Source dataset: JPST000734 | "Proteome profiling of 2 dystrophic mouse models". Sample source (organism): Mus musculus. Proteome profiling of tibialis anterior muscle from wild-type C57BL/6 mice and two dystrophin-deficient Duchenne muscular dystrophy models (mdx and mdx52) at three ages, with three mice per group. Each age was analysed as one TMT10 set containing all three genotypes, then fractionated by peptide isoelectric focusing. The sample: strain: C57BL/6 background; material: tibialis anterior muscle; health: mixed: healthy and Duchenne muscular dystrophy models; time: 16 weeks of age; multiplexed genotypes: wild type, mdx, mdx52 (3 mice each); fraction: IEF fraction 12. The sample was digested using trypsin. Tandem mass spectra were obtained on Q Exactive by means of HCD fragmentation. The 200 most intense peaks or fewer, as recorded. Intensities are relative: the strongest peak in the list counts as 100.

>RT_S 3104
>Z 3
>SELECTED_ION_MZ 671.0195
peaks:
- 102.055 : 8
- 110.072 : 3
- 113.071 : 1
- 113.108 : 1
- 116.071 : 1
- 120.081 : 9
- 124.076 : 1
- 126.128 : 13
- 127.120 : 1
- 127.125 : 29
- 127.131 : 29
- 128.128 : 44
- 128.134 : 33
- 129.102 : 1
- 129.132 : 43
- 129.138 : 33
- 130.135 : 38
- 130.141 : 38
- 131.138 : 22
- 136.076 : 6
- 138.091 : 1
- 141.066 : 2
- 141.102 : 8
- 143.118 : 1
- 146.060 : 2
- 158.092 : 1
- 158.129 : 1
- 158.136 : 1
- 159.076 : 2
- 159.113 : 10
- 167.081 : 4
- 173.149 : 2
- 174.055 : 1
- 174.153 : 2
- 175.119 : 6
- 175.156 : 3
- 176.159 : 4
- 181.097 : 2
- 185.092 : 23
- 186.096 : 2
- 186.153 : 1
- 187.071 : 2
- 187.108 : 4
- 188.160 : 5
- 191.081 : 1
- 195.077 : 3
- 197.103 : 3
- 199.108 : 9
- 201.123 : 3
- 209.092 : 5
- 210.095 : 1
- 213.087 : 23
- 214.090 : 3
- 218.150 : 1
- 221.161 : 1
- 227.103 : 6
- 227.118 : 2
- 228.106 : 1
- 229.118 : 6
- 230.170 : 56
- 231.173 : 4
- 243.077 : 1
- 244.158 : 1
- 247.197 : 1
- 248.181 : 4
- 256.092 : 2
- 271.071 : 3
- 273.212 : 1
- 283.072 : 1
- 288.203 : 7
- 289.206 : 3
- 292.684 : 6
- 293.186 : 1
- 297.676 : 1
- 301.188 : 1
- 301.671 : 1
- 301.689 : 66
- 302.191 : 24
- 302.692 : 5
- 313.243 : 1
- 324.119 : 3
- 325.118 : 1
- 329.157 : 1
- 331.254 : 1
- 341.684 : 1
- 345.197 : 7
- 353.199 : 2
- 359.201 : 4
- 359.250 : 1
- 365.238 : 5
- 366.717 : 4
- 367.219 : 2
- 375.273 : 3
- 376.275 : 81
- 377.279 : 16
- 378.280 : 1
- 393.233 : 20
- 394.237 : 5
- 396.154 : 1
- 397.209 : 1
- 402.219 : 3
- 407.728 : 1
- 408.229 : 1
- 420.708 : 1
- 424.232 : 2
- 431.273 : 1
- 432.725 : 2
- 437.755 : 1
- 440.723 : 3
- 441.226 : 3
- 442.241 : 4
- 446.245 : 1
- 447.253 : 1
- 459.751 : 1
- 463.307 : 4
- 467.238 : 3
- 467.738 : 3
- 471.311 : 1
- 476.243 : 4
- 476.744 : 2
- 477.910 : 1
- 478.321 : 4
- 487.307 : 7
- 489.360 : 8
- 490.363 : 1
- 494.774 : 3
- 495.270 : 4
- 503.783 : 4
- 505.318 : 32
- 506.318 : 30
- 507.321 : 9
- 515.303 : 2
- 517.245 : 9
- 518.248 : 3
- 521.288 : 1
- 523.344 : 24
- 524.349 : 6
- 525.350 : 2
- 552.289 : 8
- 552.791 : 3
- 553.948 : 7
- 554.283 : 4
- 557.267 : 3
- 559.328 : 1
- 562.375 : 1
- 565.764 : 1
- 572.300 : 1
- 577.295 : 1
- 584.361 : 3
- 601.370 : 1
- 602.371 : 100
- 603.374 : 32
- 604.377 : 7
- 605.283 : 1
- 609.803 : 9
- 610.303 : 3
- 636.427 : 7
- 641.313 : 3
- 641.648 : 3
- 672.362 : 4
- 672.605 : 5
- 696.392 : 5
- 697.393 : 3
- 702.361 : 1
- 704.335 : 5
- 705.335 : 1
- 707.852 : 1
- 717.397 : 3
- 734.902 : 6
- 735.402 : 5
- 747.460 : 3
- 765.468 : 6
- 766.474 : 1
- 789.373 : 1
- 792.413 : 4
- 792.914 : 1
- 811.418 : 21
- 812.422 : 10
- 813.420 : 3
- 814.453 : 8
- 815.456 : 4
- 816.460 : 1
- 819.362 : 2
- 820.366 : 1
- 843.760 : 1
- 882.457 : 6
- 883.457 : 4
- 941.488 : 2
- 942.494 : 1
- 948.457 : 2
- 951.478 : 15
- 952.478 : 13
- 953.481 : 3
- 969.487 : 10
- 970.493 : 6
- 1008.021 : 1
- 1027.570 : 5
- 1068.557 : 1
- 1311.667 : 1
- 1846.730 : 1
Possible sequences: {"(tmt)-YLW(kyn)DASVEPDPEK(tmt)": 0.90}
Precursor mass error: +0.7 ppm
Intensity explained: 73%
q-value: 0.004
From protein: NADH dehydrogenase [ubiquinone] 1 beta subcomplex subunit 7 (Ndufb7, Q9CR61)
Residues: 9-21
Species: Mus musculus
Neutral mass: 2010.037 Da
Order not shown by the fragments: L2-W3
Annotation: 602.371 [y3], 376.275 [y1], 301.689 [y3 2+], 230.170 [tag ion], 128.128 [reporter ion], 129.132 [reporter ion], 130.135 [reporter ion], 130.141 [reporter ion], 129.138 [reporter ion], 128.134 [reporter ion], 505.318 [y2], 603.374 [y3 M+1], 127.125 [reporter ion], 127.131 [reporter ion], 302.191 [y3 2+ M+1], 213.087 [int. PD], 185.092 [int. PD-CO], 131.138 [reporter ion], 811.418 [b4], 393.233 [b1], 377.279 [y1 M+1], 951.478 [b6-H2O], 952.478 [b6-H2O M+1], 126.128 [reporter ion], 812.422 [b4 M+1], 969.487 [b6], 159.113 [int. SV-CO], 199.108 [int. EP-CO], 814.453 [y5], 102.055 [imm(E)], 487.307 [y2-H2O], 604.377 [y3 M+2], 882.457 [b5], 136.076 [imm(Y)], 229.118 [int. VE], 227.103 [int. EP], 970.493 [b6 M+1], 292.684 [y3-H2O 2+], 209.092 [int. EP-H2O], 696.392 [b3], 302.692 [y3 2+ M+2], 394.237 [b1 M+1], 365.238 [a1], 478.321 [a2], 231.173 [tag ion M+1], 187.108 [int. SV], 815.456 [y5 M+1], 359.201 [y4 2+], 883.457 [b5 M+1], 813.420 [b4 M+2], 214.090 [int. PD M+1], 201.123 [int. VE-CO], 953.481 [b6-H2O M+2], 584.361 [y3-H2O], 717.397 [y4], 697.393 [b3 M+1], 141.066 [int. AS-H2O], 187.071 [int. DA], 186.096 [int. PD-CO M+1], 159.076 [int. AS], 941.488 [a6], 942.494 [a6 M+1], 407.728 [y5 2+], 293.186 [y3-H2O 2+ M+1], 210.095 [int. EP-H2O M+1], 408.229 [y5 2+ M+1], 1068.557 [b7], 378.280 [y1 M+2], 359.250 [y1-NH3], 127.120 [reporter ion], 816.460 [y5 M+2], 228.106 [int. EP M+1], 244.158 [y2-H2O 2+]